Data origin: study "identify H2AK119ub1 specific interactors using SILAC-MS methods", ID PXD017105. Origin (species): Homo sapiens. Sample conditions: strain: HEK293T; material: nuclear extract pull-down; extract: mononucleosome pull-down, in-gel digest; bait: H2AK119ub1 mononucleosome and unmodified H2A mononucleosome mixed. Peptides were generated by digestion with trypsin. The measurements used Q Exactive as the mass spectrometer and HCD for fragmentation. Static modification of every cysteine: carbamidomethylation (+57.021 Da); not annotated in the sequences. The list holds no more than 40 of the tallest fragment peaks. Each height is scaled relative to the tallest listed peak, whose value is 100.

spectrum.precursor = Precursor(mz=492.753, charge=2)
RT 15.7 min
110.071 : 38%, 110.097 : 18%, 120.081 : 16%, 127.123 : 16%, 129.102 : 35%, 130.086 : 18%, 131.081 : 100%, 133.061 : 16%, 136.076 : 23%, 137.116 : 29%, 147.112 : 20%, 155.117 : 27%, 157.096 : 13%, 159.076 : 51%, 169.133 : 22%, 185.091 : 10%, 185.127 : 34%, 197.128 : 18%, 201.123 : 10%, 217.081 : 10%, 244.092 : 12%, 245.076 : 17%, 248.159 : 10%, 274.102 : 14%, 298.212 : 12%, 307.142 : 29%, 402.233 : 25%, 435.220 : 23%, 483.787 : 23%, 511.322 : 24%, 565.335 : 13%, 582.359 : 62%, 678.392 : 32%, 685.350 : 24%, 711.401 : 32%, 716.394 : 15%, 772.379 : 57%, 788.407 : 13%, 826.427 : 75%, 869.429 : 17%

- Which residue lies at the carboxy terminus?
  R = arginine.

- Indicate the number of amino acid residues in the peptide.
  The peptide is 9 residues long.

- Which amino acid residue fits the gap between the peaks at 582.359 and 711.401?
  It works out to 129.042, which fits glutamate (E) (residue mass 129.043).

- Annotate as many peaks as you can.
  185.13 = y1 +R[+10.0083], 298.21 = y2 +L, 511.32 = y4 +NV, 582.36 = y5 +A, 711.40 = y6 +E, 826.43 = y7 +D, 159.08 = b2 +SA, 274.10 = b3 +D, 565.34 = y5-NH3, 131.08 = a2

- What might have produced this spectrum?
  SADEANVLR[+10.0083] (very high, 99%)

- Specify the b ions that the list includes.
  b2 and b3.

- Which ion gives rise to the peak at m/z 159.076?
  At m/z 159.076 the ion is b2, which denotes the first 2 residues (SA), charge 1+.

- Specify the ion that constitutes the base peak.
  Peak m/z 131.081 -> a2: the first 2 residues (SA), charge 1+, minus CO.